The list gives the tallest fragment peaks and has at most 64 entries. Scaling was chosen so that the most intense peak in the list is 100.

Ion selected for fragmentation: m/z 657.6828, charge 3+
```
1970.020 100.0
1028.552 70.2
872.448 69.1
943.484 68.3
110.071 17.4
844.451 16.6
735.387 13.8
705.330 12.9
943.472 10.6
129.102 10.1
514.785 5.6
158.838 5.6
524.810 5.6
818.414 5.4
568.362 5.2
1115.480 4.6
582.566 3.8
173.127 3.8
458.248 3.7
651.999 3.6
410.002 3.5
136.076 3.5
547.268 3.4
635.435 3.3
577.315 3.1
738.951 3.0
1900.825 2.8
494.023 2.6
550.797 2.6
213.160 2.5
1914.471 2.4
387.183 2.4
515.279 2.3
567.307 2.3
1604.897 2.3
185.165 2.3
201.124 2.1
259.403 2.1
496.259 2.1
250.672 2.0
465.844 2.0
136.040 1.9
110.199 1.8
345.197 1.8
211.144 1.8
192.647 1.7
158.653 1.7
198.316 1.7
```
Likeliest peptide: RGPGGAAPAHAPLLSAPMGSR - probable
Modified residues: none
Elemental formula: C84H139N29O24S
Error: -0.1 ppm
Matched intensity: 60%
Cleavages seen: 8 of 20
Protein match: Centlein (CNTLN, Q9NXG0)
Location: 67-87
Taxon: Homo sapiens
Fragment ions: y10 = 1028.552 | b10 = 872.448 | b11 = 943.484 | imm. H = 110.071 | a10 = 844.451 | b9 = 735.387 | y7 = 705.330 | y10++ = 514.785 | y8 = 818.414 | internal LS-CO = 173.127 | parent-NH3+++ = 651.999 | y5 = 547.268 | b13++ = 577.315 | b7 = 567.307 | internal LS = 201.124 | b6 = 496.259 | internal PL = 211.144

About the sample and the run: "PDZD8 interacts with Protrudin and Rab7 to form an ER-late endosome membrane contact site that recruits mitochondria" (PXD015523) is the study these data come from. Species of origin: Homo sapiens. Proteolytic enzyme: trypsin. The mass spectrometer used for acquisition was Q Exactive Plus. Peaks come from MaxQuant's processed lists, in which most multiply charged fragments are given as 1+.